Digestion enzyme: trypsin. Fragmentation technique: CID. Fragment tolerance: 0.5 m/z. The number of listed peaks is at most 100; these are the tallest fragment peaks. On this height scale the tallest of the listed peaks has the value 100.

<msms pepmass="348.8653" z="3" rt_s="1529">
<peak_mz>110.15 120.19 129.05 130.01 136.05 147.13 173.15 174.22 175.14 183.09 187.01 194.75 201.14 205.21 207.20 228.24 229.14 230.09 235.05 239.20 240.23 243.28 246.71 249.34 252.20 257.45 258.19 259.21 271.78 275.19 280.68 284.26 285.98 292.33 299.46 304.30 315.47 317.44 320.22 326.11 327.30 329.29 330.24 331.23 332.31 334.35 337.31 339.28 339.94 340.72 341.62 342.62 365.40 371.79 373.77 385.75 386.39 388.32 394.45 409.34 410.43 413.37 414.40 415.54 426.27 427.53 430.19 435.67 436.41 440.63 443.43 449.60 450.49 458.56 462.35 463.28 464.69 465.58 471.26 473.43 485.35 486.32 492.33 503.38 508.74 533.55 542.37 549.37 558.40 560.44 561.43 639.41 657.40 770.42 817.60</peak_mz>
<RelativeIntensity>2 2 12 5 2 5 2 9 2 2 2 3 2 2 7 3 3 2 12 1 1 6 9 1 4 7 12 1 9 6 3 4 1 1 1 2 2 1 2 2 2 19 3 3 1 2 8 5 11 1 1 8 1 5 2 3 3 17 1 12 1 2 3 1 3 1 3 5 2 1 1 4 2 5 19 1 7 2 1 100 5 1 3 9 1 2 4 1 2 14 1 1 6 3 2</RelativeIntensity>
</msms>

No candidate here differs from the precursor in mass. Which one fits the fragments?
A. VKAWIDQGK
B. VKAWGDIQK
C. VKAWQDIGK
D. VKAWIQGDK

B
Matched ions (b and y): 13 for A, 23 for B, 13 for C and 12 for D.

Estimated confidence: confident
Identified fragments:
y1: 147.13
y2: 275.19
y3: 388.32
y4: 503.38
y4++: 252.20
y5: 560.44
y5++: 280.68
y7++: 409.34
y8++: 473.43
b2: 228.24
b4: 485.35
b5: 542.37
b6: 657.40
b6++: 329.29
b7: 770.42
b7++: 385.75
y2-NH3: 258.19
b5++ or y5-H2O++: 271.78
b4 iso1: 486.32
y5 iso1: 561.43